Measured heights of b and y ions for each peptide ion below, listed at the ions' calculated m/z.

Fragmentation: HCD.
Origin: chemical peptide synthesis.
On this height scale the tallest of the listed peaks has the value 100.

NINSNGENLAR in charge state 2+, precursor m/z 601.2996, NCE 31
- 175.119 | 13 (y1)
- 228.134 | 14 (b2)
- 246.156 | 5 (y2)
- 342.177 | 2 (b3)
- 359.240 | 1 (y3)
- 473.283 | 6 (y4)
- 602.326 | 100 (y5)
- 659.347 | 11 (y6)
- 773.390 | 12 (y7)
- 860.422 | 21 (y8)
- 956.443 | 5 (b9)
- 974.465 | 57 (y9)

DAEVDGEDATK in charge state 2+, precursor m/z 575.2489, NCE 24
- 147.113 | 4 (y1)
- 187.071 | 47 (b2)
- 248.160 | 5 (y2)
- 316.114 | 92 (b3)
- 319.198 | 3 (y3)
- 368.161 | 4 (y7++)
- 415.182 | 29 (b4)
- 417.696 | 2 (y8++)
- 434.225 | 8 (y4)
- 482.217 | 20 (y9++)
- 517.735 | 2 (y10++)
- 530.209 | 8 (b5)
- 563.267 | 5 (y5)
- 587.231 | 1 (b6)
- 620.289 | 31 (y6)
- 716.273 | 1 (b7)
- 735.316 | 100 (y7)
- 834.384 | 64 (y8)
- 902.337 | 1 (b9)
- 963.427 | 24 (y9)
- 1003.385 | 2 (b10)

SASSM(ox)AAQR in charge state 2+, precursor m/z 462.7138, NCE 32
- 159.076 | 88 (b2)
- 175.119 | 59 (y1)
- 303.178 | 18 (y2)
- 374.215 | 29 (y3)
- 445.252 | 100 (y4)
- 592.287 | 52 (y5)
- 679.319 | 30 (y6)
- 766.351 | 60 (y7)

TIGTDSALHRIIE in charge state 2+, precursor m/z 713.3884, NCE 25
- 148.060 | 11 (y1)
- 215.139 | 32 (b2)
- 261.145 | 9 (y2)
- 272.160 | 5 (b3)
- 373.208 | 6 (b4)
- 488.235 | 8 (b5)
- 526.778 | 21 (b10++)
- 527.288 | 9 (y9++)
- 530.330 | 20 (y4)
- 577.812 | 12 (y10++)
- 583.320 | 56 (b11++)
- 606.323 | 100 (y11++)
- 639.862 | 99 (b12++)
- 646.304 | 4 (b7)
- 662.865 | 13 (y12++)
- 667.389 | 28 (y5)
- 759.388 | 3 (b8)
- 780.473 | 13 (y6)
- 851.510 | 9 (y7)
- 896.447 | 11 (b9)
- 938.542 | 21 (y8)
- 1053.569 | 27 (y9)
- 1154.616 | 5 (y10)
- 1165.632 | 3 (b11)
- 1211.638 | 55 (y11)

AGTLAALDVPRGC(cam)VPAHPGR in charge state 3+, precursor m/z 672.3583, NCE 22
- 175.119 | 1 (y1)
- 230.114 | 18 (b3)
- 317.675 | 9 (y6++)
- 329.193 | 2 (y3)
- 343.198 | 15 (b4)
- 414.235 | 22 (b5)
- 485.272 | 15 (b6)
- 598.356 | 7 (b7)
- 602.312 | 25 (y11++)
- 634.342 | 12 (y6)
- 641.832 | 2 (b13++)
- 651.846 | 28 (y12++)
- 691.366 | 5 (b14++)
- 709.359 | 64 (y13++)
- 713.383 | 5 (b8)
- 765.902 | 65 (y14++)
- 801.420 | 100 (y15++)
- 812.451 | 3 (b9)
- 836.939 | 85 (y16++)
- 843.941 | 2 (b17++)
- 892.467 | 1 (b18++)
- 893.481 | 12 (y17++)
- 944.005 | 1 (y18++)
- 1381.726 | 1 (b14)

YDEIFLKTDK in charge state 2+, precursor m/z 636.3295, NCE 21
- 147.113 | 18 (y1)
- 262.140 | 4 (y2)
- 279.098 | 46 (b2)
- 363.187 | 18 (y3)
- 408.140 | 63 (b3)
- 491.282 | 27 (y4)
- 497.284 | 100 (y8++)
- 521.224 | 26 (b4)
- 554.798 | 22 (y9++)
- 604.366 | 26 (y5)
- 668.293 | 14 (b5)
- 751.435 | 90 (y6)
- 781.377 | 14 (b6)
- 864.519 | 38 (y7)
- 909.472 | 3 (b7)
- 993.562 | 33 (y8)
- 1010.519 | 4 (b8)
- 1108.589 | 12 (y9)
- 1125.546 | 20 (b9)

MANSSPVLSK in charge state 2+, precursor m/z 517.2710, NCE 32
- 147.113 | 17 (y1)
- 203.085 | 65 (b2)
- 234.145 | 24 (y2)
- 272.179 | 3 (y5++)
- 315.695 | 1 (y6++)
- 317.128 | 15 (b3)
- 347.229 | 30 (y3)
- 404.160 | 3 (b4)
- 416.232 | 1 (y8++)
- 446.297 | 3 (y4)
- 451.751 | 1 (y9++)
- 491.192 | 1 (b5)
- 543.350 | 70 (y5)
- 588.245 | 1 (b6)
- 630.382 | 37 (y6)
- 687.313 | 1 (b7)
- 717.414 | 46 (y7)
- 831.457 | 100 (y8)
- 902.494 | 58 (y9)